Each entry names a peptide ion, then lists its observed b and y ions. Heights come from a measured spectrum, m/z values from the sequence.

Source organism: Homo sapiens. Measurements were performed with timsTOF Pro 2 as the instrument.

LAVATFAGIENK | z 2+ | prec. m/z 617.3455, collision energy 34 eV
- 261.1557 Th, 30 <y2>
- 284.1969 Th, 15 <b3>
- 355.2340 Th, 31 <b4>
- 390.1983 Th, 21 <y3>
- 456.2816 Th, 28 <b5>
- 503.2824 Th, 3 <y4>
- 560.3038 Th, 100 <y5>
- 631.3409 Th, 33 <y6>
- 674.3872 Th, 21 <b7>
- 731.4086 Th, 32 <b8>
- 778.4094 Th, 57 <y7>
- 879.4570 Th, 55 <y8>
- 950.4942 Th, 46 <y9>
- 1049.5626 Th, 11 <y10>
- 1087.5782 Th, 36 <b11>
- 1120.5997 Th, 13 <y11>

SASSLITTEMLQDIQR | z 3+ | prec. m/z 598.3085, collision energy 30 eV
- 386.7192 Th, 51 <y6++>
- 416.2616 Th, 32 <y3>
- 446.2245 Th, 57 <b5>
- 516.7607 Th, 100 <y8++>
- 531.2885 Th, 76 <y4>
- 559.3086 Th, 51 <b6>
- 567.2846 Th, 27 <y9++>
- 617.8085 Th, 49 <y10++>
- 659.3471 Th, 83 <y5>
- 660.3563 Th, 41 <b7>
- 674.3505 Th, 56 <y11++>
- 772.4312 Th, 85 <y6>
- 890.4465 Th, 17 <b9>
- 903.4717 Th, 56 <y7>
- 1021.4871 Th, 40 <b10>
- 1032.5143 Th, 46 <y8>
- 1133.5619 Th, 27 <y9>
- 1134.5710 Th, 17 <b11>
- 1234.6096 Th, 26 <y10>

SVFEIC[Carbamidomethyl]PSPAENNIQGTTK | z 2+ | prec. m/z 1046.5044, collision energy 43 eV
- 334.1761 Th, 58 <b3>
- 406.2296 Th, 69 <y4>
- 463.2187 Th, 35 <b4>
- 534.2882 Th, 56 <y5>
- 576.3028 Th, 100 <b5>
- 647.3723 Th, 45 <y6>
- 736.3334 Th, 85 <b6>
- 761.4152 Th, 56 <y7>
- 875.4581 Th, 47 <y8>
- 920.4182 Th, 61 <b8>
- 1004.5007 Th, 33 <y9>
- 1088.5081 Th, 31 <b10>
- 1172.5906 Th, 45 <y11>
- 1217.5507 Th, 41 <b11>
- 1259.6227 Th, 33 <y12>
- 1356.6754 Th, 36 <y13>
- 1516.7061 Th, 23 <y14>

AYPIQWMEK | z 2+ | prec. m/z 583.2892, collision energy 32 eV
- 235.1077 Th, 44 <b2>
- 276.1554 Th, 83 <y2>
- 407.1959 Th, 10 <y3>
- 445.2445 Th, 61 <b4>
- 593.2752 Th, 45 <y4>
- 721.3338 Th, 95 <y5>
- 834.4178 Th, 58 <y6>
- 890.4229 Th, 32 <b7>
- 931.4706 Th, 100 <y7>

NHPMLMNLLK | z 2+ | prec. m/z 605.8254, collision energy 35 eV
- 252.1091 Th, 41 <b2>
- 260.1969 Th, 44 <y2>
- 349.1619 Th, 44 <b3>
- 373.2809 Th, 34 <y3>
- 487.3239 Th, 39 <y4>
- 593.2864 Th, 54 <b5>
- 618.3643 Th, 39 <y5>
- 724.3269 Th, 27 <b6>
- 731.4484 Th, 40 <y6>
- 838.3698 Th, 39 <b7>
- 862.4889 Th, 32 <y7>
- 951.4539 Th, 35 <b8>
- 959.5417 Th, 100 <y8>

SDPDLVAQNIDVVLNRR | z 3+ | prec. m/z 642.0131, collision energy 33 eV
- 415.1460 Th, 70 <b4>
- 549.8226 Th, 91 <y9++>
- 627.2985 Th, 73 <b6>
- 649.3704 Th, 100 <y11++>
- 698.9046 Th, 63 <y12++>
- 812.9601 Th, 80 <y14++>
- 861.4865 Th, 61 <y15++>

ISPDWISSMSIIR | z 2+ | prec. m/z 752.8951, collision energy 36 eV
- 298.1761 Th, 100 <b3>
- 599.2824 Th, 86 <b5>
- 619.3596 Th, 6 <y5>
- 706.3916 Th, 84 <y6>
- 712.3665 Th, 54 <b6>
- 793.4236 Th, 86 <y7>
- 799.3985 Th, 67 <b7>
- 906.5077 Th, 59 <y8>
- 1092.5870 Th, 89 <y9>
- 1207.6140 Th, 88 <y10>

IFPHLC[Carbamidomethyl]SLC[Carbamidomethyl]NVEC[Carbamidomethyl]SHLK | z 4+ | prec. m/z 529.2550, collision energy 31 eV
- 261.1598 Th, 35 <b2>
- 397.2558 Th, 51 <y3>
- 484.2878 Th, 36 <y4>
- 495.2714 Th, 33 <b4>
- 608.3555 Th, 21 <b5>
- 630.2972 Th, 40 <y10++>
- 644.3185 Th, 60 <y5>
- 768.3862 Th, 47 <b6>
- 773.3610 Th, 100 <y6>
- 855.4182 Th, 41 <b7>
- 872.4294 Th, 46 <y7>
- 968.5023 Th, 52 <b8>
- 984.4499 Th, 48 <b16++>
- 986.4724 Th, 53 <y8>
- 1128.5328 Th, 39 <b9>

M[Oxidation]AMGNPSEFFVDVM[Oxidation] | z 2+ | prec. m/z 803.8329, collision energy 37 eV
- 350.1203 Th, 78 <b3>
- 380.1486 Th, 100 <y3>
- 479.2170 Th, 56 <y4>
- 521.1847 Th, 70 <b5>
- 626.2854 Th, 63 <y5>
- 773.3538 Th, 72 <y6>
- 834.3121 Th, 49 <b8>
- 981.3805 Th, 95 <b9>
- 1086.4812 Th, 58 <y9>
- 1128.4489 Th, 39 <b10>
- 1227.5173 Th, 25 <b11>
- 1342.5442 Th, 40 <b12>
- 1441.6127 Th, 58 <b13>

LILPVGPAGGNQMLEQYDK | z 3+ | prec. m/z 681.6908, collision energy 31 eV
- 227.1754 Th, 86 <b2>
- 340.2595 Th, 78 <b3>
- 425.2031 Th, 57 <y3>
- 437.3122 Th, 57 <b4>
- 463.7180 Th, 84 <y7++>
- 527.7473 Th, 88 <y8++>
- 536.3807 Th, 53 <b5>
- 553.2617 Th, 75 <y4>
- 584.7688 Th, 91 <y9++>
- 593.4021 Th, 55 <b6>
- 682.3043 Th, 70 <y5>
- 754.3459 Th, 58 <y14++>
- 761.4920 Th, 52 <b8>
- 795.3883 Th, 100 <y6>
- 852.4065 Th, 79 <y16++>
- 875.5349 Th, 41 <b10>
- 908.9485 Th, 71 <y17++>
- 926.4288 Th, 22 <y7>
- 1054.4874 Th, 36 <y8>
- 1117.6365 Th, 22 <b12>
- 1248.6769 Th, 28 <b13>
- 1507.6846 Th, 57 <y14>